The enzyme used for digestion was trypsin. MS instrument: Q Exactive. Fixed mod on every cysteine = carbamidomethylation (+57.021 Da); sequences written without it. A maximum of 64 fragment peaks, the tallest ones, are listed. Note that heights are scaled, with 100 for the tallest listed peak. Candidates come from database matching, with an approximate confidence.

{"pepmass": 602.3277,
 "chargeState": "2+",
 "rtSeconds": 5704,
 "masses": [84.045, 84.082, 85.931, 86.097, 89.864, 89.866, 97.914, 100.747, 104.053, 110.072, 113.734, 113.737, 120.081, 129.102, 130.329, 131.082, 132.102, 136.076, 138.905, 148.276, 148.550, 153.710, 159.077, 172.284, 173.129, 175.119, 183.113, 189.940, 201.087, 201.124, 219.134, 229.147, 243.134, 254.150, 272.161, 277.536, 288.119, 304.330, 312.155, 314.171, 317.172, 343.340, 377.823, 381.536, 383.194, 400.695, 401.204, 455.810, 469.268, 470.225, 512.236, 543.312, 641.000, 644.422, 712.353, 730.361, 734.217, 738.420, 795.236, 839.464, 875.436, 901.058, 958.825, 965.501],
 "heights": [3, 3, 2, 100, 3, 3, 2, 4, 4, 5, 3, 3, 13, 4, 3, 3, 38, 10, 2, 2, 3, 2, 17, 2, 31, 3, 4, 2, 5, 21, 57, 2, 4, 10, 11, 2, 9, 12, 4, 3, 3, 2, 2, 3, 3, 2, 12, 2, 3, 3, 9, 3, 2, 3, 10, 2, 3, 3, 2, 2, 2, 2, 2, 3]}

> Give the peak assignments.
132.102 y(1) +L; 219.134 y(2) +S; 201.124 b(2) +LS; 272.161 b(3) +A; 401.204 b(4) +E; 730.361 b(7) +IES; 543.312 y(6)-H2O; 183.113 b(2)-H2O; 254.150 b(3)-H2O; 383.194 b(4)-H2O; 712.353 b(7)-H2O; 173.129 a(2); 131.082 internal SA-CO; 159.077 internal SA; 201.087 internal AE; 243.134 internal EI; 288.119 internal SAE; 314.171 internal AEI; 84.045 immonium E-H2O; 86.097 immonium L/I

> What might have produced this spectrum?
LSAEIESLAASL (confident)

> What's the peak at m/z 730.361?
Ion: b(7). m/z: 730.361. Corresponds to the first 7 residues (LSAEIES), charge 1+.